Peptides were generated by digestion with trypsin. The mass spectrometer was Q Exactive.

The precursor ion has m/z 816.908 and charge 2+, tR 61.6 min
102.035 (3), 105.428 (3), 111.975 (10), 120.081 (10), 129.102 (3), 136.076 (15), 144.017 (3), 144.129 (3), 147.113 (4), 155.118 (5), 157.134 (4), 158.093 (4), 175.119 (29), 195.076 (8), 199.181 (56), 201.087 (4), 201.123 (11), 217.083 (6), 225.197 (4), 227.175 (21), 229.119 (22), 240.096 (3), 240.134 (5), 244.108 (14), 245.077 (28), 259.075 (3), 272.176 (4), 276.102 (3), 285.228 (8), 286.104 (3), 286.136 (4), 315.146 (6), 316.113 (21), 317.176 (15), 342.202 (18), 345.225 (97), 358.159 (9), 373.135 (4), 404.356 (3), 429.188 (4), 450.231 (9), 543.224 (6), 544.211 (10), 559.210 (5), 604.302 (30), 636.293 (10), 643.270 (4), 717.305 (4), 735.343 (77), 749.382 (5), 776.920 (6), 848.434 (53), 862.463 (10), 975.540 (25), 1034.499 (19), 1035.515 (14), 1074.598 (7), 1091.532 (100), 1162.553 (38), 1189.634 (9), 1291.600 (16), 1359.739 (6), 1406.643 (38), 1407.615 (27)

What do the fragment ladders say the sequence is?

From precursor m/z 816.908 and charge 2+, the neutral mass comes to 1631.801 Da.

y series read C-terminus first; origin at water plus a proton (19.018):
y1 175.119: +156.101 = R
y3 345.225: +170.106 = a gap consistent with A + V, or G + L/I
y(n) 604.302: +259.077 = residues left unassigned
y(n) 735.343: +131.041 = M
y(n) 848.434: +113.091 = L/I
y(n) 1034.499: +186.065 = W
y(n) 1091.532: +57.033 = G
y(n) 1162.553: +71.021 = A
y(n) 1291.600: +129.047 = E
y(n) 1406.643: +115.043 = D
Step from the last y ion to MH+: 226.17 = tentatively L/I + L/I

b series, read from the N-terminus, starting from a proton (1.007):
b2 227.175: +226.168 = tentatively L/I + L/I
b3 342.202: +115.027 = D

Together the steps give <226.168>DEAGWLM<259.077><170.106>R, with each open stretch written as its mass. Each L may be isoleucine.

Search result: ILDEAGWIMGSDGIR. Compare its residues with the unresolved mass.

IL weighs 226.168, for the gap of 226.168.
GSD weighs 259.080, for the gap of 259.077.
GI weighs 170.106, for the gap of 170.106.
Calculated mass 1631.798 Da; observed 1631.801 Da.

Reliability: very strong
Interpreted peaks: y1-NH3+ = 158.093, y1+ = 175.119, a2+ = 199.181, int EA = 201.087, int LD-CO = 201.123, int DE-CO = 217.083, b2+ = 227.175, int LD = 229.119, int GW = 244.108, int DE = 245.077, int MGS = 276.102, int AGW = 315.146, int DEA = 316.113, b3+ = 342.202, y3+ = 345.225, int LDE = 358.159, int DEAG = 373.135, y6+ = 604.302, y7+ = 735.343, y8+ = 848.434, y9+ = 1034.499, y10+ = 1091.532, y11+ = 1162.553, y12+ = 1291.600, y13+ = 1406.643